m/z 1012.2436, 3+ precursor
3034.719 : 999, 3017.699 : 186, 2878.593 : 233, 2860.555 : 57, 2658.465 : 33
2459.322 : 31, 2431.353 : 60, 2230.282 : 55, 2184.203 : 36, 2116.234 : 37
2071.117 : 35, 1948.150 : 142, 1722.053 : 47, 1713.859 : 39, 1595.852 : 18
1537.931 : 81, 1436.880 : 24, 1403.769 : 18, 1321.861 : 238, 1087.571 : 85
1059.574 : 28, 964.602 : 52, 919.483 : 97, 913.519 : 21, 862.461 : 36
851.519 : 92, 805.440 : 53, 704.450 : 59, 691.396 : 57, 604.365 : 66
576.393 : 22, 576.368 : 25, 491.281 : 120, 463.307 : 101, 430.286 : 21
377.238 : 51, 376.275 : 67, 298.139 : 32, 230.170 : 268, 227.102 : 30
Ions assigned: 227.102 -> internal PE, 230.170 -> cleaved tag, 298.139 -> internal APE, 376.275 -> y1, 377.238 -> b1, 463.307 -> y2, 491.281 -> b2, 576.368 -> a3, 576.393 -> y3, 604.365 -> b3, 691.396 -> b4, 704.450 -> y4, 805.440 -> b5, 851.519 -> y5, 862.461 -> b6, 919.483 -> b7, 964.602 -> y6, 1059.574 -> a9, 1087.571 -> b9, 1321.861 -> y7, 1436.880 -> y8, 1537.931 -> y9, 1713.859 -> b15, 1722.053 -> y11, 1948.150 -> y13, 2071.117 -> b16, 2116.234 -> y15, 2184.203 -> b17, 2230.282 -> y17, 2431.353 -> y19, 2459.322 -> b19, 2658.465 -> y21, 3034.719 -> precursor
Likeliest peptide: [TMT6plex]-FNISNGGPAPEAITDK[TMT6plex]IFQISK[TMT6plex]
Chance of being right: 99%
Modifications: a TMT 6/10/11-plex tag on the N-terminus, a TMT 6/10/11-plex tag on K16 and a TMT 6/10/11-plex tag on K22
Molecular formula: C130[13C]12H227N30[15N]3O39
Monoisotopic mass: 3033.7108 Da
Error: -0.6 ppm
From protein: Phosphoglucomutase-1 (PGM1, P36871)
Location: 131-152
Precursor neutral mass: 3033.709 Da
Stretches of unproven order: P8-A9, P10-E11, A12-I13

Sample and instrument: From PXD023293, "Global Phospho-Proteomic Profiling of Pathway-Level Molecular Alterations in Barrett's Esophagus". This sample is of Homo sapiens origin. Digestion: trypsin. The peptides were measured on Q Exactive HF-X. The software merged each recognised isotope cluster into one peak at charge 1.